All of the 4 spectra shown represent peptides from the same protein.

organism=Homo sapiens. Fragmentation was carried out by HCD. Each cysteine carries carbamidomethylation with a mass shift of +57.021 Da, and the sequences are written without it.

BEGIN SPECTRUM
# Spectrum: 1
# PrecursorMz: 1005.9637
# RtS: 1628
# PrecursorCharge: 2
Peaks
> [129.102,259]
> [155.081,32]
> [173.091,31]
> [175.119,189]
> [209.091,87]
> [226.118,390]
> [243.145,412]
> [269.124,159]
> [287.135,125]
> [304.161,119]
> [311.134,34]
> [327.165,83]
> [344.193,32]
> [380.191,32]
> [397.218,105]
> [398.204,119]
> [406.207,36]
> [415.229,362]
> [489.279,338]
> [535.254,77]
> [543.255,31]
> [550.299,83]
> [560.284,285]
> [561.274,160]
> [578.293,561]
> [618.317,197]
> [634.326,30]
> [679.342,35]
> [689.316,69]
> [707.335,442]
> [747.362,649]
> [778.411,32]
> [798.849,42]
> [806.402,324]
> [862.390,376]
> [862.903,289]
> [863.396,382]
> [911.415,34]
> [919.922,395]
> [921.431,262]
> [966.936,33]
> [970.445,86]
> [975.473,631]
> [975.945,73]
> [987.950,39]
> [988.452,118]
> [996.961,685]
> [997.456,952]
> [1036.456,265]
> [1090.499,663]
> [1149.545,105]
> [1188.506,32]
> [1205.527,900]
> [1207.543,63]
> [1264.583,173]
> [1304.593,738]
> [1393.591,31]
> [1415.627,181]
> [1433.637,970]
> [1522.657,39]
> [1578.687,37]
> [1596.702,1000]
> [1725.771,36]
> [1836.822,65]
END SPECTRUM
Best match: ATNKYEVDDIDEEGKER - almost certain
What each peak is: 155.081 is b2-H2O | 173.091 is b2 | 175.119 is y1 | 243.145 is int NK | 269.124 is b3-H2O | 287.135 is b3 | 304.161 is y2 | 344.193 is int TNK | 397.218 is b4-H2O | 398.204 is b4-NH3 | 406.207 is int NKY | 415.229 is b4 | 489.279 is y4 | 535.254 is int NKYE | 550.299 is a5 | 560.284 is b5-H2O | 578.293 is b5 | 618.317 is y5 | 679.342 is a6 | 707.335 is b6 | 747.362 is y6 | 778.411 is a7 | 798.849 is y13^2 | 806.402 is b7 | 862.390 is y7 | 862.903 is y14^2 | 863.396 is y7 iso1 | 911.415 is y15-NH3^2 | 919.922 is y15^2 | 921.431 is b8 | 970.445 is y16^2 | 975.473 is y8 | 996.961 is p-H2O^2 | 997.456 is p-NH3^2 | 1036.456 is b9 | 1090.499 is y9 | 1149.545 is b10 | 1188.506 is y10-NH3 | 1205.527 is y10 | 1304.593 is y11 | 1415.627 is y12-H2O | 1433.637 is y12 | 1522.657 is b13 | 1578.687 is y13-H2O | 1596.702 is y13 | 1836.822 is b16

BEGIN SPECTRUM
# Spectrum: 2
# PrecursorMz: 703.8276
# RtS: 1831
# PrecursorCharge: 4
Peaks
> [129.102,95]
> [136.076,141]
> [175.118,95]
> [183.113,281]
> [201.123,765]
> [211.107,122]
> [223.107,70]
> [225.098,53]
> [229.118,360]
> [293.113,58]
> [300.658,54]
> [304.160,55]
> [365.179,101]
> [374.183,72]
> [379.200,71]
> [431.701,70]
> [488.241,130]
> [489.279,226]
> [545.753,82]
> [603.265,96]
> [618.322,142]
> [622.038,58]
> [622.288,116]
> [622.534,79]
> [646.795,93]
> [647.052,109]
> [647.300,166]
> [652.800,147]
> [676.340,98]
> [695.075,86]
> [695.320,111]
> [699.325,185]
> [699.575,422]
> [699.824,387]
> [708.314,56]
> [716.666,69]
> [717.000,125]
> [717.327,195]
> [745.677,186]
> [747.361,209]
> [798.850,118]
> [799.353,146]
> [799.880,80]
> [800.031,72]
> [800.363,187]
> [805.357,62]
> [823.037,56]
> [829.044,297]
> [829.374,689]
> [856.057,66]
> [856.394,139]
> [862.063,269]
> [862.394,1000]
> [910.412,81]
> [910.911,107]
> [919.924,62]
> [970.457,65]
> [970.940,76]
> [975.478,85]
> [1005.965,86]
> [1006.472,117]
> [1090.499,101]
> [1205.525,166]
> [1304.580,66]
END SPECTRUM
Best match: EVVSYSHATNKYEVDDIDEEGKER - almost certain
What each peak is: 136.076 is immonium Y | 175.118 is y1 | 201.123 is a2 | 211.107 is b2-H2O | 225.098 is int SH | 229.118 is b2 | 293.113 is int YE | 300.658 is y5-H2O^2 | 304.160 is y2 | 365.179 is y6-H2O^2 | 374.183 is y6^2 | 431.701 is y7^2 | 488.241 is y8^2 | 489.279 is y4 | 545.753 is y9^2 | 603.265 is y10^2 | 618.322 is y5 | 622.038 is y21^4 | 622.288 is y21^4 iso1 | 622.534 is y21^4 iso2 | 646.795 is y22^4 | 647.052 is y22^4 iso1 | 647.300 is y16^3 | 652.800 is y11^2 | 699.325 is p-H2O^4 | 699.575 is p-NH3^4 | 699.824 is p-NH3^4 iso1 | 708.314 is y12-H2O^2 | 716.666 is y18^3 | 717.000 is y18^3 iso1 | 717.327 is y12^2 | 745.677 is y19^3 | 747.361 is y6 | 798.850 is y13^2 | 799.353 is y13^2 iso1 | 800.031 is y20^3 | 800.363 is y20^3 iso1 | 829.044 is y21^3 | 829.374 is y21^3 iso1 | 862.063 is y22^3 | 862.394 is y7 | 910.412 is b16-H2O^2 | 910.911 is b16-NH3^2 | 919.924 is y15^2 | 970.457 is y16^2 | 975.478 is y8 | 1005.965 is y17^2 | 1006.472 is y17^2 iso1 | 1090.499 is y9 | 1205.525 is y10 | 1304.580 is y11

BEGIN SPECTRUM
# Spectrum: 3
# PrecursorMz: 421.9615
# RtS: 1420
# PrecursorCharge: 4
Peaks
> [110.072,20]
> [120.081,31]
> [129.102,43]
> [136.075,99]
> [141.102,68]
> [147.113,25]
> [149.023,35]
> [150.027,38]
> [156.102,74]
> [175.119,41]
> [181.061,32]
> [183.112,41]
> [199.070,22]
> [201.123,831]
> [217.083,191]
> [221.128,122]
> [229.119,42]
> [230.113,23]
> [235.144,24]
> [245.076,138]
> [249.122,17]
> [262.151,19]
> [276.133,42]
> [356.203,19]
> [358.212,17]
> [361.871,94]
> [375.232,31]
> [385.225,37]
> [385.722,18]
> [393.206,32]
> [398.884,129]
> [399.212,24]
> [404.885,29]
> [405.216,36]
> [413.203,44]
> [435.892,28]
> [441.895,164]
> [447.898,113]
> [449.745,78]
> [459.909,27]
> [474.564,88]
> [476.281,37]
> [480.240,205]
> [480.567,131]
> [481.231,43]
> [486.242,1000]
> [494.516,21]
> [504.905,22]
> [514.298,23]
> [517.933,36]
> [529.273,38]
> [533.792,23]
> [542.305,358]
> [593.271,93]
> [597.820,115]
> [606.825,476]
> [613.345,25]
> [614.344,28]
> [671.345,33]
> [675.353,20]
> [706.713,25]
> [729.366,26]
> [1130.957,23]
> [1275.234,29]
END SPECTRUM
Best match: DIDEEGKERHTLSR - almost certain
What each peak is: 110.072 is immonium H | 175.119 is y1 | 201.123 is a2 | 217.083 is int DE-CO | 229.119 is b2 | 245.076 is int DE | 262.151 is y2 | 361.871 is y9^3 | 375.232 is y3 | 385.225 is y6^2 | 393.206 is y13^4 | 404.885 is y10^3 | 405.216 is y10^3 iso1 | 447.898 is y11^3 | 449.745 is y7^2 | 476.281 is y4 | 486.242 is y12^3 | 533.792 is y9-NH3^2 | 542.305 is y9^2 | 597.820 is y10-H2O^2 | 606.825 is y10^2 | 613.345 is y5 | 671.345 is y11^2

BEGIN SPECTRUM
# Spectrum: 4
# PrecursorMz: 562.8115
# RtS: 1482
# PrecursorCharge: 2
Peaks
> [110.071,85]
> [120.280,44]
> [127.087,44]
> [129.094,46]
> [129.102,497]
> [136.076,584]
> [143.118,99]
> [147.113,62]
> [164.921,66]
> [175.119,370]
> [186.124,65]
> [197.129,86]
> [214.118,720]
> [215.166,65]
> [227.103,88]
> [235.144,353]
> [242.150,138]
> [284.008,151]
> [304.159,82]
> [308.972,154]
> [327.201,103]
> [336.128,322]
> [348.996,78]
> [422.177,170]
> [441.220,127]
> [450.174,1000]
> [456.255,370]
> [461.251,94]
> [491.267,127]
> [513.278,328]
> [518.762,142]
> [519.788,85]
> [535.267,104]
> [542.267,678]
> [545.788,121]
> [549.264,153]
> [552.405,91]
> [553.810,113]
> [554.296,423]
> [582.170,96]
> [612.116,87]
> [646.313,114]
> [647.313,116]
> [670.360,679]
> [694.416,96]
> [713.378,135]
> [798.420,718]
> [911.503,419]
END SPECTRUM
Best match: VNIQKTHER - almost certain
What each peak is: 110.071 is immonium H | 175.119 is y1 | 186.124 is a2 | 214.118 is b2 | 242.150 is int IQ | 304.159 is y2 | 327.201 is b3 | 441.220 is y3 | 456.255 is y7^2 | 513.278 is y8^2 | 542.267 is y4 | 553.810 is p-H2O^2 | 554.296 is p-NH3^2 | 670.360 is y5 | 798.420 is y6 | 911.503 is y7

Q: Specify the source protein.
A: SAGA-associated factor 29 (SGF29, Q96ES7).

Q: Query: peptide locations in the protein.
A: VNIQKTHER (36-44), EVVSYSHATNKYEVDDIDEEGKER (179-202), ATNKYEVDDIDEEGKER (186-202), DIDEEGKERHTLSR (194-207).

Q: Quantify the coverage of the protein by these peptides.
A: 13% of the protein: 38 of 293 residues.